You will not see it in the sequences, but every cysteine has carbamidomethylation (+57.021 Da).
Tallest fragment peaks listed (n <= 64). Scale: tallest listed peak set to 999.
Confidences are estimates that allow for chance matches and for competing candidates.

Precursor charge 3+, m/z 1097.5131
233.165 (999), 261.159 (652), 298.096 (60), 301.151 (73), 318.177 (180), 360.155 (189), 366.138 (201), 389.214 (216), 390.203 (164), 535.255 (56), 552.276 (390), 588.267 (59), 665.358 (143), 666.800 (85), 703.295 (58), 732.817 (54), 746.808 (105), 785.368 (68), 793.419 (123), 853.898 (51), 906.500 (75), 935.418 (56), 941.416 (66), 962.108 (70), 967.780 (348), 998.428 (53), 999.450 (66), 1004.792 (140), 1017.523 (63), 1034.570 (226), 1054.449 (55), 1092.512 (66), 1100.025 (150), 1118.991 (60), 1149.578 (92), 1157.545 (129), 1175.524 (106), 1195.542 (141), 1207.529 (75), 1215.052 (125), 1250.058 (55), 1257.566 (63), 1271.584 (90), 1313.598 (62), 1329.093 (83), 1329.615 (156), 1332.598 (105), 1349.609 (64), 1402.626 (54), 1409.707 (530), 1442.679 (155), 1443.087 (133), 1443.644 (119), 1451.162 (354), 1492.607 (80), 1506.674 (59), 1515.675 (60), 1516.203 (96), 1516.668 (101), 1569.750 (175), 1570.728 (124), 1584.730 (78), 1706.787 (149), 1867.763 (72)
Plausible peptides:
- FLEPFDIDDHQQVHCPYDQLQIYANGK 0.99
Chemical formula: C148H212N38O46S; Theoretical neutral mass: 3289.5139 Da; Backbone bonds with an ion: 19 of 26; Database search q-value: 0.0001; From protein: Complement C1r subcomponent (C1R, P00736); Residues: 236-262; Taxon: Homo sapiens; Observed mass: 3289.517 Da; Stretches of unproven order: F1-L2, H10-V13, P16-Y17, N25-K27
Fragment assignments: y(3) at 318.177 | y(4) at 389.214 | y(5) at 552.276 | y(6) at 665.358 | y(7) at 793.419 | y(8) at 906.500 | y(9) at 1034.570 | y(10) at 1149.578 | y(12) at 1409.707 | y(13) at 1569.750 | y(13)²⁺ at 785.368 | y(14) at 1706.787 | y(14)²⁺ at 853.898 | y(18)²⁺ at 1100.025 | y(19)²⁺ at 1157.545 | y(20)²⁺ at 1215.052 | y(21)²⁺ at 1271.584 | y(22)²⁺ at 1329.093 | y(23)²⁺ at 1402.626 | y(24)²⁺ at 1451.162 | y(24)³⁺ at 967.780 | y(25)²⁺ at 1515.675 | b(2) at 261.159 | b(3) at 390.203 | b(13) at 1584.730 | b(15)²⁺ at 941.416 | b(21)²⁺ at 1313.598 | y(3)-NH3 at 301.151 | y(5)-NH3 at 535.255 | y(9)-NH3 at 1017.523 | y(25)-H2O²⁺ at 1506.674 | b(23)-H2O²⁺ at 1442.679 | a(2) at 233.165 | HC internal at 298.096 | PFD internal at 360.155 | PFDID internal at 588.267 | PFDIDD internal at 703.295

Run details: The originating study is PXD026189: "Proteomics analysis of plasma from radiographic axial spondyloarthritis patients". organism=Homo sapiens. Sample conditions: material: depleted plasma; treatment: adalimumab; clinical group: axial spondyloarthritis, responder. Proteolytic enzyme: trypsin. Note that the instrument was Q Exactive HF.